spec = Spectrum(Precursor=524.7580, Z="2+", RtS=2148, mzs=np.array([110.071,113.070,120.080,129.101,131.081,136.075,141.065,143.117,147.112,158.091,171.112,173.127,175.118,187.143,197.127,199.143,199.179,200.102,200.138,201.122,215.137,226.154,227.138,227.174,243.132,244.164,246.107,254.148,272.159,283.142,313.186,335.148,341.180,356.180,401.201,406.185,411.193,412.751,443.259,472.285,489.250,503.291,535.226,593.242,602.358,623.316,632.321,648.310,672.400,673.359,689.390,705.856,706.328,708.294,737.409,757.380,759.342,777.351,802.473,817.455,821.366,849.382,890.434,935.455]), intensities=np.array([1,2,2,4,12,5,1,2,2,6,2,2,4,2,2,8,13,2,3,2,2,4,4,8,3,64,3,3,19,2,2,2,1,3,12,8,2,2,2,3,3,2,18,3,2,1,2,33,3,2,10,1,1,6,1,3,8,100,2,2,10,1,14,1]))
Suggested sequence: [Carbamidomethyl]-TLEIEAC[Carbamidomethyl]R [leaning]
Fragment assignments: a1 at 131.08; y1-NH3 at 158.09; y1 at 175.12; internal-LE-CO at 215.14; internal-LE at 243.13; a2 at 244.16; b2-H2O at 254.15; b2 at 272.16; y2 at 335.15; b3 at 401.20; y3 at 406.19; y4 at 535.23; y5 at 648.31; y6-H2O at 759.34; y6 at 777.35; y7 at 890.43

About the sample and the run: The sample is from Homo sapiens. The sample was digested using trypsin. Which instrument and fragmentation? Orbitrap Fusion Lumos and HCD.